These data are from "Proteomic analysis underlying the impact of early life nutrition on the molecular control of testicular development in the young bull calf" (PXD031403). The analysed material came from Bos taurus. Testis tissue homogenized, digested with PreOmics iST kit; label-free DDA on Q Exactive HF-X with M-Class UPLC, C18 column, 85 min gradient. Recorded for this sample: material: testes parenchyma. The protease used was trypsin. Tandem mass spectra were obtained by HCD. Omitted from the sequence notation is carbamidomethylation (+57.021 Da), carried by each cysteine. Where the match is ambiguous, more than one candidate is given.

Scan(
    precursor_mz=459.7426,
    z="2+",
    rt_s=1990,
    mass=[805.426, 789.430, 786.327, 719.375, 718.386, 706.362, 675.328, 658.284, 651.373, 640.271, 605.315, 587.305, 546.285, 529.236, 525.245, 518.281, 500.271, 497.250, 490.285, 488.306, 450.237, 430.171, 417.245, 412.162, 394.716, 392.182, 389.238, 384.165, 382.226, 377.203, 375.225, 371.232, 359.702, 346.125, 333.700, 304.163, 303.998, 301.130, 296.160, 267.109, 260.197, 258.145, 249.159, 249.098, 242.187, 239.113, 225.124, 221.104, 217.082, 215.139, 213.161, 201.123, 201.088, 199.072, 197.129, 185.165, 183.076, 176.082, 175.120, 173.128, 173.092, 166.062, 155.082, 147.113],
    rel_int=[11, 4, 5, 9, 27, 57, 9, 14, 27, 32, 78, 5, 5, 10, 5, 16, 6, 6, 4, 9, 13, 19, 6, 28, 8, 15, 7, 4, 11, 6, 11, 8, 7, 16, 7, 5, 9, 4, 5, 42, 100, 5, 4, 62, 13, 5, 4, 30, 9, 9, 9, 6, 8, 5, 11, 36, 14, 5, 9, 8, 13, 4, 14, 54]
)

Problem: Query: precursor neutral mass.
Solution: 917.471 Da = 2 × (m/z − 1.00728).

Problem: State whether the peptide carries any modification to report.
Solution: Negative.

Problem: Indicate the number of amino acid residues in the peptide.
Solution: It contains 8 residues.

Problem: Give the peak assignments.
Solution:
147.113  y1 +K
260.197  y2 +I
389.238  y3 +E
518.281  y4 +E
605.315  y5 +S
359.702  y6 2+ +L
789.430  y7 +A
201.088  b2 +EA
242.187  y2-H2O
371.232  y3-H2O
500.271  y4-H2O
587.305  y5-H2O
183.076  b2-H2O
296.160  b3-H2O
173.092  a2
346.125  int(SEE)

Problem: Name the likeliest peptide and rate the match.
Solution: EALSEEIK [99%]